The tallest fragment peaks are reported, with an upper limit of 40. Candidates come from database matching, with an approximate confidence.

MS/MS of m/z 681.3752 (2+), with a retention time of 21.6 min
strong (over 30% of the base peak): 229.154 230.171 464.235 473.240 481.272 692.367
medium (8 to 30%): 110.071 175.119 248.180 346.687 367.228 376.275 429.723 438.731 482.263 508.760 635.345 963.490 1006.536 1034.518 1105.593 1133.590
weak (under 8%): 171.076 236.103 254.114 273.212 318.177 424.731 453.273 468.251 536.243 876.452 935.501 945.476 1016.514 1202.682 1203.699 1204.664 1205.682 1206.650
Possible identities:
#1 (+229.16)-HNPGGPSSAVPL	99%
PTMs: a TMT 6/10/11-plex tag on the N-terminus
Theoretical neutral mass: 1360.7302 Da
Mass error: +4.1 ppm
Bond coverage: 8 of 11
Observed mass: 1360.736 Da
Peptide ends: one end was not made by the enzyme
Order taken from the database: P3-G4, P6-S7, P11-L12
Annotated peaks: [(229.154, "y2"), (481.272, "b2"), (230.171, "tag ion"), (692.367, "b5"), (473.240, "b8-H2O++"), (1034.518, "b9"), (635.345, "b4"), (429.723, "b7-H2O++"), (508.760, "b9-H2O++"), (110.071, "immonium H"), (367.228, "b1"), (1133.590, "b10"), (1105.593, "a10"), (438.731, "b7++"), (963.490, "b8"), (945.476, "b8-H2O"), (1016.514, "b9-H2O"), (453.273, "a2"), (876.452, "b7")]

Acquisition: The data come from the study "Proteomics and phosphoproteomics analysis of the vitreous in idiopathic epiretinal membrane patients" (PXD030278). The sample comes from Homo sapiens. Sample details: material: vitreous humor. Digested with trypsin. MS instrument: Orbitrap Exploris 480 | fragmentation: HCD.